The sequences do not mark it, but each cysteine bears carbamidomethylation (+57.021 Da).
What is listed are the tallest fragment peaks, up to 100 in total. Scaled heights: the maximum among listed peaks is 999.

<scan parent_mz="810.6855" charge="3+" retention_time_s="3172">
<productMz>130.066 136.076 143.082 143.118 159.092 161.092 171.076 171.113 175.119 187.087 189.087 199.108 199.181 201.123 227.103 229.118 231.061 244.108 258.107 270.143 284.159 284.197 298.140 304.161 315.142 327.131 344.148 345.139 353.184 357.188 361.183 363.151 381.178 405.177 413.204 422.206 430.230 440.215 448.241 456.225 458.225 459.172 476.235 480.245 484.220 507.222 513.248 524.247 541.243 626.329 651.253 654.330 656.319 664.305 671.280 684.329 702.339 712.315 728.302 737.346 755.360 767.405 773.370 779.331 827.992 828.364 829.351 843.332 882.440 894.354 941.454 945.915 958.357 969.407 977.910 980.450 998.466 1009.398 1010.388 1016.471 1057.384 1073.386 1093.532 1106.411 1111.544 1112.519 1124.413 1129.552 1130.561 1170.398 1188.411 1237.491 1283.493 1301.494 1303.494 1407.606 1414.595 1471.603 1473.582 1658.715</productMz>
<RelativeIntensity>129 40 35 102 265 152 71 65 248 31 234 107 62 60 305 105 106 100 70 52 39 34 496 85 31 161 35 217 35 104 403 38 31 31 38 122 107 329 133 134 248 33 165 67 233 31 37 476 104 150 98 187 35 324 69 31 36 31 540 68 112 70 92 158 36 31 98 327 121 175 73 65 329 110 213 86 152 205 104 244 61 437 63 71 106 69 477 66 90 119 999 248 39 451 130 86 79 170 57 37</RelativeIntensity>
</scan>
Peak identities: y1 +R at 175.119, y2 +E at 304.161, y3 +G at 361.183, y4 +Y at 524.247, y5 +M(+15.99) at 671.280, y6 +G at 728.302, y7 +D at 843.332, y8 +D at 958.357, y9 +D at 1073.386, y10 +D at 1188.411, y11 +L at 1301.494, y11++ at 651.253, y12 +L at 1414.595, y13 +G at 1471.603, y14++ +W at 829.351, y17++ +PEA at 977.910, b2 +TS at 189.087, b4 +SS at 363.151, b5 +L at 476.235, b7 +PE at 702.339, b8 +A at 773.370, b10 +WG at 1016.471, b11 +L at 1129.552, y4-NH3 at 507.222, y6-CH4SO at 664.305, y7-CH4SO at 779.331, y8-CH4SO at 894.354, y10-CH4SO at 1124.413, y10-H2O at 1170.398, y11-CH4SO at 1237.491, y11-H2O at 1283.493, y13-CH4SO at 1407.606, y17-CH4SO++ at 945.915, y17-NH3++ at 969.407, b2-H2O at 171.076, b3-H2O at 258.107, b4-H2O at 345.139, b5-H2O at 458.225, b8-H2O at 755.360, b10-H2O at 998.466, b11-H2O at 1111.544, a2 at 161.092, a5 at 448.241, int GL-CO at 143.118, int GL at 171.113, int PE-CO at 199.108, int SL at 201.123, int PE at 227.103, int LD at 229.118, int DD at 231.061, int WG at 244.108, int GLL at 284.197, int PEA at 298.140, int LDD at 344.148, int LDDD at 459.172, int PEAW at 484.220, int PEAWG at 541.243, immonium Y at 136.076, immonium W at 159.092, b11 isotope at 1130.561
Match: TSSSLPEAWGLLDDDDGM(+15.99)YGER, confident
Modified residues: oxidation on M18 | Protein: Protein phosphatase 1 regulatory subunit 15A (PPP1R15A, O75807) | Position in protein: 100-121 | Protein's organism: Homo sapiens

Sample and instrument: Organism: Homo sapiens. Proteolysis was carried out with trypsin. The peptide ions were fragmented by HCD.